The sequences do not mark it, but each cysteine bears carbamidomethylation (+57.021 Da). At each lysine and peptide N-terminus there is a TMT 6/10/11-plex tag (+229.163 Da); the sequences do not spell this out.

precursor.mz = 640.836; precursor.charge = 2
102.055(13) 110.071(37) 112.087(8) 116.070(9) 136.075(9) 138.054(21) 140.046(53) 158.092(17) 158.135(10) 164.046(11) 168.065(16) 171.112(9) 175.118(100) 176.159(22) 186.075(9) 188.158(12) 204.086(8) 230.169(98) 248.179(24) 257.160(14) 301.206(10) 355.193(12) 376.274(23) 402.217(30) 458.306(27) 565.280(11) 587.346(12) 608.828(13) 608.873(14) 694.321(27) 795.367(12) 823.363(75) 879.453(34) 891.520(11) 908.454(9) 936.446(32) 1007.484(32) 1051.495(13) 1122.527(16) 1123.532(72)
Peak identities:
E immonium	102.055
R-17 immonium	112.087
Y immonium	136.075
y1-17	158.092
int. AV	171.112
y1	175.118
intact tag	230.169
y2-17	257.160
b2	402.217
y4	458.306
b3	565.280
y5	587.346
b4	694.321
a5	795.367
b5	823.363
y7	879.453
a6	908.454
b6	936.446
b7	1007.484
Sequence: GDYEEIAVR
Confidence: 0.99
Mods: only the fixed ones; Matched intensity: 58%; Bonds covered: 7 of 8; Measured neutral mass: 1279.657 Da

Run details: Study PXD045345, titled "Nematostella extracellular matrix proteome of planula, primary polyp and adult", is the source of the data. Species of origin: Nematostella vectensis. Experimental condition: material: decellularized mesoglea (extracellular matrix). enzyme=trypsin. Run on Q Exactive.